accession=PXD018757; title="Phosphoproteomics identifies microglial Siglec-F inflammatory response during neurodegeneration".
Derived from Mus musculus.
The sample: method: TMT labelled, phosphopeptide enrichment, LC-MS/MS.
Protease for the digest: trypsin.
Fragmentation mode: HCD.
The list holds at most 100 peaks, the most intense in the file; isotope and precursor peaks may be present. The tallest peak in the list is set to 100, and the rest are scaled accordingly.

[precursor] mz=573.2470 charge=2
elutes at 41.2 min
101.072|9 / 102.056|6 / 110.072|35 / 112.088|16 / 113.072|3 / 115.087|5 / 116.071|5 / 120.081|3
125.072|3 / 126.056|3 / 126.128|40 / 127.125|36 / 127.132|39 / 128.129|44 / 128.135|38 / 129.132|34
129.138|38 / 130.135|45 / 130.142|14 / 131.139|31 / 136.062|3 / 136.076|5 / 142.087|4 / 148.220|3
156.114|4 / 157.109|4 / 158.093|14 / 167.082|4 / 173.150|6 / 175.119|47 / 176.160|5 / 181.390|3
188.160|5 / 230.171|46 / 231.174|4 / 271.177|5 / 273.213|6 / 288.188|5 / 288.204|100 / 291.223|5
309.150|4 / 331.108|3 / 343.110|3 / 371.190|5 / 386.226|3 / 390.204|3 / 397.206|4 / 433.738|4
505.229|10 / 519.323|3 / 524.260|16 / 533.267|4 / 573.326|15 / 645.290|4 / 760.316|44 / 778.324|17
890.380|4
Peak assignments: imm(R-NH3) (112.088), tag reporter (126.128), tag reporter (127.125), tag reporter (127.132), tag reporter (128.129), tag reporter (128.135), tag reporter (129.132), tag reporter (129.138), tag reporter (130.135), tag reporter (130.142), tag reporter (131.139), y1-H2O (157.109), y1-NH3 (158.093), y1 (175.119), whole tag (230.171), whole tag M+1 (231.174), y2-NH3 (271.177), y2 (288.204), b1 (390.204), b2 (505.229), p-H3PO4²⁺ (524.260), b4-H3PO4 (645.290), b5-H3PO4 (760.316)
Suggested sequence: [+229.1629]-C[+57.0215]DS[+79.9663]ADLR
Chance of being right: 99%
PTMs: a TMT 6/10/11-plex tag on the N-terminus, carbamidomethylation on C1 and phosphorylation on S3
Precursor mass error: +0.7 ppm
Cleavages seen: 4 of 6
From protein: Bcl-2-associated transcription factor 1 (Bclaf1, Q8K019)
Residues: 686-692
Neutral mass: 1144.479 Da